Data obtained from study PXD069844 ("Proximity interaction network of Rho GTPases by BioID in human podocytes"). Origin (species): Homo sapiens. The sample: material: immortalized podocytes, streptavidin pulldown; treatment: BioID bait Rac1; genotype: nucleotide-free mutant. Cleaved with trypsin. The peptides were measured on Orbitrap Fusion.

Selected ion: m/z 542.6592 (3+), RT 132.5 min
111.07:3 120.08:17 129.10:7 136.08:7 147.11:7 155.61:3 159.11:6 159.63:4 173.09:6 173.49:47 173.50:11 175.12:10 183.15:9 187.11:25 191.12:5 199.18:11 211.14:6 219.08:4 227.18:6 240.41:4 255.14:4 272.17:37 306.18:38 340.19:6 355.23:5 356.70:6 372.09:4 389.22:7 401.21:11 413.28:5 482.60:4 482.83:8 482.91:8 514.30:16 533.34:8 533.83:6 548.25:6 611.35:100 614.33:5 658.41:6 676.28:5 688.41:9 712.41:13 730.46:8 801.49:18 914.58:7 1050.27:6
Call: IIK(cm)LFGALTPLEPR
ID confidence: likely, 75%
Precursor neutral mass: 1624.956 Da
Fragment matches: 175.12 (y1) | 272.17 (y2) | 401.21 (y3) | 514.30 (y4) | 611.35 (y5) | 306.18 (y5 2+) | 712.41 (y6) | 356.70 (y6 2+) | 227.18 (b2) | 413.28 (b3) | 730.46 (b6) | 801.49 (b7) | 914.58 (b8) | 255.14 (y2-NH3) | 199.18 (a2) | 183.15 (int PL-CO) | 211.14 (int PL) | 340.19 (int PLE) | 120.08 (immonium F)